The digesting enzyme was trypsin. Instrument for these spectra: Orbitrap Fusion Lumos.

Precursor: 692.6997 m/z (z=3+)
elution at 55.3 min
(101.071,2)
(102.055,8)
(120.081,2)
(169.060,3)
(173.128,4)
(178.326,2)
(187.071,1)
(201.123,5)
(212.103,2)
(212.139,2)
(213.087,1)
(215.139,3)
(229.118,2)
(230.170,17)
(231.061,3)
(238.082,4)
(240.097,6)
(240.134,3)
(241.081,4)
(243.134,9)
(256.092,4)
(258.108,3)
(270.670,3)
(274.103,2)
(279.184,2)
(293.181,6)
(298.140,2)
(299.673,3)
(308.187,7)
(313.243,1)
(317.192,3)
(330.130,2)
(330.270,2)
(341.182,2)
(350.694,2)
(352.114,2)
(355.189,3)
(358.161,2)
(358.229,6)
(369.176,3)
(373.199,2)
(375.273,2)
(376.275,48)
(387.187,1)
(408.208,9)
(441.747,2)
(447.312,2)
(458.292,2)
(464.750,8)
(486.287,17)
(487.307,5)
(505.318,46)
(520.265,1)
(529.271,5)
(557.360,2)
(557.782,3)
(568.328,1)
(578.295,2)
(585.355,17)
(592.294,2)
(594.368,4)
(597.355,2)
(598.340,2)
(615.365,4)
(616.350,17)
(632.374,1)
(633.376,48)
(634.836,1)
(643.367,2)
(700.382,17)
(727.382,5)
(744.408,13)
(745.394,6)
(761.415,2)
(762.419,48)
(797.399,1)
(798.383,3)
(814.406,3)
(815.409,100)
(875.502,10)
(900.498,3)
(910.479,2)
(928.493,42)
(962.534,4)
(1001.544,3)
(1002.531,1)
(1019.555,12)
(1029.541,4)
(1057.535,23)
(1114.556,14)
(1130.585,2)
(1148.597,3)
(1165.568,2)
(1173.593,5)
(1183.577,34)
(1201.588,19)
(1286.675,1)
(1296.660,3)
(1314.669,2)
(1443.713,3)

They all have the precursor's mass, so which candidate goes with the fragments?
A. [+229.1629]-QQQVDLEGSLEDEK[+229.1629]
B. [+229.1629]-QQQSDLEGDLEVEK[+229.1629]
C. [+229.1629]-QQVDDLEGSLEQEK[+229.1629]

Chosen: C ([+229.1629]-QQVDDLEGSLEQEK[+229.1629]). Matches among the b and y ions: 4 for A, 4 for B and 20 for C.

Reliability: high, 99%
Fragment assignments: b5 = 815.409, y1 = 376.275, y3 = 633.376, y4 = 762.419, y2 = 505.318, b6 = 928.493, b9-H2O = 1183.577, b7 = 1057.535, b9 = 1201.588, y3-NH3 = 616.350, b3 = 585.355, b2 = 486.287, b4 = 700.382, cleaved tag = 230.170, b8 = 1114.556, y4-H2O = 744.408, y7 = 1019.555, y5 = 875.502, int. LE = 243.134, Imm-E = 102.055, y3-H2O^2 = 308.187, int. EQ-H2O = 240.097, b1 = 358.229, y4-NH3 = 745.394, y2-H2O = 487.307, a9 = 1173.593, int. SL = 201.123, int. SL-CO = 173.128, int. EGS-H2O = 256.092, y6 = 962.534, y3-H2O = 615.365, a7 = 1029.541, y8 = 1148.597, int. EG-H2O = 169.060, a6 = 900.498, y7-H2O = 1001.544, int. EQ = 258.108, b11 = 1443.713, int. LE-CO = 215.139, int. DD = 231.061, y3^2 = 317.192, b5-NH3 = 798.383, b10-H2O = 1296.660, b10 = 1314.669, int. VDD = 330.130, Imm-Q = 101.071, y4-NH3^2 = 373.199, int. DL = 229.118, int. DLE = 358.161, a3 = 557.360, y8-H2O = 1130.585, int. EGS = 274.103, b6-H2O = 910.479, a2 = 458.292, a10 = 1286.675, b3-NH3 = 568.328, int. LEGS = 387.187, b5-H2O = 797.399, y7-NH3 = 1002.531, int. EG = 187.071